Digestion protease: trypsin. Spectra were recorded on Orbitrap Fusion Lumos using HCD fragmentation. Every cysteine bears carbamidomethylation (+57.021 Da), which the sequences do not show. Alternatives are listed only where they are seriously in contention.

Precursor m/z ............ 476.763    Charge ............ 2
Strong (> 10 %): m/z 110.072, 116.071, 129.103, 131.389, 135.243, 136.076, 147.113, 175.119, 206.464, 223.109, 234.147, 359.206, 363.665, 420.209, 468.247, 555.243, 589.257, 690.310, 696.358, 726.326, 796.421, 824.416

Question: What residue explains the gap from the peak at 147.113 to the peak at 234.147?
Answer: A residue mass of 87.032, that of serine (S), matches the observed gap of 87.034.

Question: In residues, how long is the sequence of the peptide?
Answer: 8 residues.

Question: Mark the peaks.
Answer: y1-H2O 129.103, y4 468.247, y6 696.358, y1 147.113, y7 824.416, Y immonium 136.076, y2 234.147

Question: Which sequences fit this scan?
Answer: KQLDAYSK
P(correct): 99%

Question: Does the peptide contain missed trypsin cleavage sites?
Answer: After K1; 1 in total.